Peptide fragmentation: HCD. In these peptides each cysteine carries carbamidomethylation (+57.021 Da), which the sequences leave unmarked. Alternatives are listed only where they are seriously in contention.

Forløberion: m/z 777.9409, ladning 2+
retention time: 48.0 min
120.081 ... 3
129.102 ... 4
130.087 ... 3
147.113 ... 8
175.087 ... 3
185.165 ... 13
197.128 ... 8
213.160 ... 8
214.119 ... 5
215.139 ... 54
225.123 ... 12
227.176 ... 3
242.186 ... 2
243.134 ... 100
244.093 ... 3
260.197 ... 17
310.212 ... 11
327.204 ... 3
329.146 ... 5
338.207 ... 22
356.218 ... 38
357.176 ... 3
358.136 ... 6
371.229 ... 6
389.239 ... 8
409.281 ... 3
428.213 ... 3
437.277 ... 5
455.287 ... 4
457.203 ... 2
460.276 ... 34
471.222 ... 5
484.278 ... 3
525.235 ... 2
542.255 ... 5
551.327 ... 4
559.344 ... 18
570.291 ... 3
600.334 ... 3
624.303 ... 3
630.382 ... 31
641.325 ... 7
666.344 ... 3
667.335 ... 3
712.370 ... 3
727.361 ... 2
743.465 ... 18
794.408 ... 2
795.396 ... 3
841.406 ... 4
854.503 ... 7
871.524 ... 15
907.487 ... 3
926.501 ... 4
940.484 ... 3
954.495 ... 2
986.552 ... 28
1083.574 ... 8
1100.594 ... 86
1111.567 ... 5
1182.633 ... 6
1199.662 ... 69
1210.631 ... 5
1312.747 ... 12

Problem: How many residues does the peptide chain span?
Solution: A total of 14 residues.

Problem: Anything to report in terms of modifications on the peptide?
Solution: No, none.

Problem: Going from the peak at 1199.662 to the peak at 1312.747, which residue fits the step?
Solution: Gap of 113.085 observed, consistent with residue mass 113.084 for leucine or isoleucine (L/I).

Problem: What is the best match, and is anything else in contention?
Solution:
  ELIVNDQLAVAELK - 99%

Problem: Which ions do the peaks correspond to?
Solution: y1-H2O (129.102), y1-NH3 (130.087), y1 (147.113), internal-IV-CO (185.165), internal-IV (213.160), internal-VN (214.119), a2 (215.139), b2-H2O (225.123), internal-LI (227.176), y2-H2O (242.186), b2 (243.134), internal-DQ (244.093), y2 (260.197), internal-IVN (327.204), internal-VND (329.146), b3-H2O (338.207), b3 (356.218), internal-DQL (357.176), internal-NDQ (358.136), y3-H2O (371.229), y3 (389.239), internal-DQLA (428.213), b4-H2O (437.277), b4 (455.287), internal-VNDQ (457.203), y4 (460.276), internal-NDQL (471.222), y5 (559.344), y11(2+) (600.334), y6 (630.382), b6-H2O (666.344), b6-NH3 (667.335), y7 (743.465), b7-H2O (794.408), y8-NH3 (854.503), y8 (871.524), b8-H2O (907.487), y9 (986.552), y10-NH3 (1083.574), y10 (1100.594), y11-NH3 (1182.633), y11 (1199.662), y12 (1312.747)

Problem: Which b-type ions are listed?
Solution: b2, b3 and b4.